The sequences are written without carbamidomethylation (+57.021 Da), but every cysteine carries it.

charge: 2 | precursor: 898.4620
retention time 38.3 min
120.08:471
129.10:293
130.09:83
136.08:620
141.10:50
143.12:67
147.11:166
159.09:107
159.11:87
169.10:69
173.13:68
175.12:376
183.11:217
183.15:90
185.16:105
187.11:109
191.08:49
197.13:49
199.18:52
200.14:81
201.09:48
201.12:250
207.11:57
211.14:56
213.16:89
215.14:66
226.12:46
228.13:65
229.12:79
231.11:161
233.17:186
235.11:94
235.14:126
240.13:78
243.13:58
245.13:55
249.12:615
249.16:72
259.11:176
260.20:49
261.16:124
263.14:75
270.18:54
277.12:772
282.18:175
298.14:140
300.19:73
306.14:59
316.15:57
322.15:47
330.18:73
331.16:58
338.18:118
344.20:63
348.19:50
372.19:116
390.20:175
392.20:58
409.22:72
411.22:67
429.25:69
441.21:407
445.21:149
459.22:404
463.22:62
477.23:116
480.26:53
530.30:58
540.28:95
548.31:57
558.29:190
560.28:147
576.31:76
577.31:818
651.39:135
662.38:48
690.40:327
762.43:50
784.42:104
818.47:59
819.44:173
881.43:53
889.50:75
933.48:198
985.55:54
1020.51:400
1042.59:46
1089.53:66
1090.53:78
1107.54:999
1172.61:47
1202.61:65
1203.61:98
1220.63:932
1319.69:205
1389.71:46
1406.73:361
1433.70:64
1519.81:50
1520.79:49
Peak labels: y1 +R (175.12), y2 +Y (338.18), y3 +A (409.22), y4 +A (480.26), y5 +P (577.31), y6 +L (690.40), y7 +E (819.44), y8 +N (933.48), y9 +S (1020.51), y10 +S (1107.54), y11 +L (1220.63), y12 +V (1319.69), y13 +S (1406.73), y14 +I (1519.81), b2 +EF (277.12), b3 +I (390.20), b4 +S (477.23), b5 +V (576.31), y5-17 (560.28), y11-17 (1203.61), y13-17 (1389.71), b2-18 (259.11), b3-18 (372.19), b4-18 (459.22), b5-18 (558.29), a2 (249.12), a5 (548.31), internal-PA-28 (141.10), internal-SV-28 (159.11), internal-PA (169.10), internal-IS-28 (173.13), internal-IS-18 (183.11), internal-LP-28 (183.15), internal-VL-28 (185.16), internal-SV (187.11), internal-IS (201.12), internal-AY-28 (207.11), internal-LP (211.14), internal-VL (213.16), internal-EL-28 (215.14), internal-FI-28 (233.17), internal-AY (235.11), internal-PAA (240.13), internal-EL (243.13), internal-FI (261.16), internal-LPA (282.18), internal-ISV (300.19), internal-AAY (306.14), internal-FIS-18 (330.18), internal-FIS (348.19), Imm-F (120.08), Imm-Y (136.08)
Suggested sequence: EFISVLSSNELPAAYR (confidence 99%)
Chemical formula: C81H126N20O26; Monoisotopic mass: 1794.9152 Da; Precursor error: -3.2 ppm; Bonds covered: 14 of 15; Measured neutral mass: 1794.909 Da; Order not shown by the fragments: E1-F2

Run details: Enzyme: trypsin. Spectra were acquired by HCD fragmentation; the instrument was Q Exactive HF.